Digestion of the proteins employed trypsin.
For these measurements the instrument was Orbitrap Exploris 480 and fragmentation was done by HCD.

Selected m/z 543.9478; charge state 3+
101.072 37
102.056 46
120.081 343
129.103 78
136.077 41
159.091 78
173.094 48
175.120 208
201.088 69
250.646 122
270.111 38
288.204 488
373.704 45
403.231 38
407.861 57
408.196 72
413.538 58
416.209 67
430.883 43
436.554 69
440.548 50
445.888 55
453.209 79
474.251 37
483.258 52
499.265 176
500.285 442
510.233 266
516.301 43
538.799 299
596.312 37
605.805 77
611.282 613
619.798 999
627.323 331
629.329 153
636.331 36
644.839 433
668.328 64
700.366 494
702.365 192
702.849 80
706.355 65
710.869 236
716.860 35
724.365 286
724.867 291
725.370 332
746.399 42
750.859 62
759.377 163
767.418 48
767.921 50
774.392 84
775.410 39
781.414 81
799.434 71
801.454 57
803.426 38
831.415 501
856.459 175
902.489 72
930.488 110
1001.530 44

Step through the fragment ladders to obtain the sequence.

The precursor is at m/z 543.9478, its charge is 3+, and its neutral mass is 1628.822 Da.

y series, C-terminal end first, starting from the mass of water plus a proton (19.018):
y1 175.120: +156.102 = R
y2 288.204: +113.084 = L/I
y3 403.231: +115.027 = D
y4 500.285: +97.054 = P
y5 629.329: +129.044 = E
y6 700.366: +71.037 = A
y7 799.434: +99.068 = V
y8 856.459: +57.025 = G
End of the y ladder to MH+: 773.37 = an unread stretch

From a start of one proton (1.007), the b ions read from the N-terminal end:
b(n) 499.265: +498.258 = an unread stretch
b(n) 627.323: +128.058 = Q
b(n) 774.392: +147.069 = F
b(n) 831.415: +57.023 = G
b(n) 930.488: +99.073 = V
b(n) 1001.530: +71.042 = A

From these steps alone: [498.258 Da]QFGVAEPDLR. Leu and Ile weigh the same, so both are written L.

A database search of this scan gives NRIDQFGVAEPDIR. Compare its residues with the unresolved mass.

NRID accounts for the 498.258 gap (calc. 498.255).
Calculated mass 1628.827 Da; observed 1628.822 Da.

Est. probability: 90%
Fragment matches:
101.07 imm. Q
102.06 imm. E
120.08 imm. F
173.09 internal AE-CO
175.12 y1
201.09 internal AE
250.65 y4^2
288.20 y2
403.23 y3
416.21 b7^2
483.26 y4-NH3
499.27 b4
500.29 y4
605.81 b11-NH3^2
627.32 b5
629.33 y5
700.37 y6
746.40 a6
774.39 b6
799.43 y7
831.42 b7
856.46 y8
902.49 a8
930.49 b8
1001.53 b9
Likely co-fragmented peptide: WMLRHDRENPLLTGYDR, charge 4, m/z 543.78; its peaks: y3 453.21, y4 510.23, y5 611.28, y6 724.37